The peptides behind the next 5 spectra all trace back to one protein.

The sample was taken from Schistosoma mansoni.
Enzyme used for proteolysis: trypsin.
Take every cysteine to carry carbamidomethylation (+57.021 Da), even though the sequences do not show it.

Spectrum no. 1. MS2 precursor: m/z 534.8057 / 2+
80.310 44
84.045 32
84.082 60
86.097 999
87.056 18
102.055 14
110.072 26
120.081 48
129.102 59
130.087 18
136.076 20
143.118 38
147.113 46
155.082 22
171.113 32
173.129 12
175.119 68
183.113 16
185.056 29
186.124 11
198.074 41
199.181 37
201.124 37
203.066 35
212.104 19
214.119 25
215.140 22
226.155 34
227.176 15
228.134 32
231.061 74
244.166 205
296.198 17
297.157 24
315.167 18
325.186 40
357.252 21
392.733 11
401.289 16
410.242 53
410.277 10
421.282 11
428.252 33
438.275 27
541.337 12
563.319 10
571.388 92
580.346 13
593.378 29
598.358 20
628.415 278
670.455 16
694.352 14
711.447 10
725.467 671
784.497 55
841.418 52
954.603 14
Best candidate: DDLPGGLIIR (high, 99%)
Marked peaks: 86.10 -> immonium L/I; 143.12 -> internal GL-CO; 155.08 -> internal PG; 171.11 -> internal GL; 175.12 -> y1; 199.18 -> internal LI-CO; 203.07 -> a2; 212.10 -> internal PGG; 227.18 -> internal LI; 228.13 -> internal GGL; 231.06 -> b2; 325.19 -> internal LPGG; 401.29 -> y3; 438.28 -> internal PGGLI; 571.39 -> y5; 628.42 -> y6; 725.47 -> y7

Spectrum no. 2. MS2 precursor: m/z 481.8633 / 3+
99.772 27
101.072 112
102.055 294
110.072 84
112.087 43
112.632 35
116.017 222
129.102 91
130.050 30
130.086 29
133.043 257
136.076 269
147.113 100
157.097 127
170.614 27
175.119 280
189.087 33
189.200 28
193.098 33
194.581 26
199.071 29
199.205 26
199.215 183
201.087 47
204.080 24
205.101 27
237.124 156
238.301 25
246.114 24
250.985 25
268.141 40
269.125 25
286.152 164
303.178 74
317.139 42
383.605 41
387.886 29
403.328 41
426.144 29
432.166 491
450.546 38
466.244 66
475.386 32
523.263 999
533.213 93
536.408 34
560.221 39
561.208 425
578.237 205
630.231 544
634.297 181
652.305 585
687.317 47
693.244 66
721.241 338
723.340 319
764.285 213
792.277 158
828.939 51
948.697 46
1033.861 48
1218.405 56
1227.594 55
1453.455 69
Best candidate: RCDECAEGYQR (high, 99%)
Marked peaks: 101.07 -> immonium Q; 102.06 -> immonium E; 112.09 -> immonium R-NH3; 133.04 -> immonium C(cam); 136.08 -> immonium Y; 175.12 -> y1; 201.09 -> internal AE; 286.15 -> y2-NH3; 303.18 -> y2; 317.14 -> b2; 432.17 -> b3; 466.24 -> y3; 523.26 -> y4; 533.21 -> a4; 561.21 -> b4; 634.30 -> y5-H2O; 652.31 -> y5; 693.24 -> a5; 721.24 -> b5; 723.34 -> y6; 764.29 -> a6; 792.28 -> b6

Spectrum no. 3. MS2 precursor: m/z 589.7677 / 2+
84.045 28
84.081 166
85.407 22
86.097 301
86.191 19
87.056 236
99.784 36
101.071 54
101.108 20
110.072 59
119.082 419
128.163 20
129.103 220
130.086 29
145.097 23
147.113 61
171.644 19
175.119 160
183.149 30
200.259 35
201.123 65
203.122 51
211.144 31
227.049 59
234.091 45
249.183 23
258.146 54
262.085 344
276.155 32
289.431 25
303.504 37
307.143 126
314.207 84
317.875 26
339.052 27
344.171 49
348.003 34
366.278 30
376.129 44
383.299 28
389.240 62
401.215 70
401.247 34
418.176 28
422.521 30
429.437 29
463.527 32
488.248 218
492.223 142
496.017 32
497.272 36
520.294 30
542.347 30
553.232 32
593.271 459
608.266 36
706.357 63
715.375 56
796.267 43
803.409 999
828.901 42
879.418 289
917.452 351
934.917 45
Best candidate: TCNPITGQCK (high, 99%)
Marked peaks: 84.05 -> immonium Q-NH3; 84.08 -> immonium K-NH3; 86.10 -> immonium L/I; 87.06 -> immonium N; 101.07 -> immonium Q; 101.11 -> immonium K; 129.10 -> y1-H2O; 130.09 -> y1-NH3; 147.11 -> y1; 183.15 -> internal PI-CO; 211.14 -> internal PI; 234.09 -> a2; 262.09 -> b2; 307.14 -> y2; 376.13 -> b3; 418.18 -> y3-NH3; 492.22 -> y4; 497.27 -> internal PITGQ; 593.27 -> y5; 706.36 -> y6; 803.41 -> y7; 917.45 -> y8

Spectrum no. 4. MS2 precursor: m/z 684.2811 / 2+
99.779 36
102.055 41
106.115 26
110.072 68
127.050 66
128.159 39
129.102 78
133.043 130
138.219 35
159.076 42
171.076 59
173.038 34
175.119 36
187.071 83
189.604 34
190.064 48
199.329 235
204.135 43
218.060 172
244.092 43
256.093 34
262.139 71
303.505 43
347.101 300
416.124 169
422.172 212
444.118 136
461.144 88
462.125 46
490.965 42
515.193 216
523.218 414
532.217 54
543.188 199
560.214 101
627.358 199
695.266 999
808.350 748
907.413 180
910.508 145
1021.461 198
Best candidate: CGENVIGDTCDK (high, 99%)
Marked peaks: 102.06 -> immonium E; 129.10 -> y1-H2O; 133.04 -> a1; 159.08 -> internal GE-CO; 187.07 -> internal GE; 190.06 -> a2; 218.06 -> b2; 244.09 -> internal EN; 262.14 -> y2; 347.10 -> b3; 422.17 -> y3; 444.12 -> b4-NH3; 461.14 -> b4; 523.22 -> y4; 532.22 -> a5; 543.19 -> b5-NH3; 560.21 -> b5; 695.27 -> y6; 808.35 -> y7; 907.41 -> y8; 1021.46 -> y9

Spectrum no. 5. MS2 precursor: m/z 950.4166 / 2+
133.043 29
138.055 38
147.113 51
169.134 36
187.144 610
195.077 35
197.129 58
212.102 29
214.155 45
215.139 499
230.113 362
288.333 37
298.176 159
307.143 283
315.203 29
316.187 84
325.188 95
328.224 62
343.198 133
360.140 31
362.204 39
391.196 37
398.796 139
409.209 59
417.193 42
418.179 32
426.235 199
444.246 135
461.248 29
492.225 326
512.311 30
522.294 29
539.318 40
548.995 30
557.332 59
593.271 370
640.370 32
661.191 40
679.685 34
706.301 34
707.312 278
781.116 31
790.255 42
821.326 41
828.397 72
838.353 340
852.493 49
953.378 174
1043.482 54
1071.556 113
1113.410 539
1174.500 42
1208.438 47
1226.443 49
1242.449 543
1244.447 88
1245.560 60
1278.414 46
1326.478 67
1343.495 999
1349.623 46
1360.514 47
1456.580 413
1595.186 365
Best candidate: TLTQLTECDMNTGQCK (high, 99%)
Marked peaks: 133.04 -> immonium C(cam); 147.11 -> y1; 187.14 -> a2; 197.13 -> b2-H2O; 212.10 -> internal TQ-H2O; 215.14 -> b2; 230.11 -> internal TQ; 298.18 -> b3-H2O; 307.14 -> y2; 316.19 -> b3; 325.19 -> internal LTQ-H2O; 343.20 -> internal LTQ; 417.19 -> y3-H2O; 418.18 -> y3-NH3; 426.24 -> b4-H2O; 444.25 -> b4; 492.23 -> y4; 539.32 -> b5-H2O; 557.33 -> b5; 593.27 -> y5; 640.37 -> b6-H2O; 707.31 -> y6; 821.33 -> y7-NH3; 838.35 -> y7; 953.38 -> y8; 1113.41 -> y9; 1242.45 -> y10; 1326.48 -> y11-NH3; 1343.50 -> y11; 1456.58 -> y12

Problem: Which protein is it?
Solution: Laminin subunit alpha-1 (A0A5K4FDV5).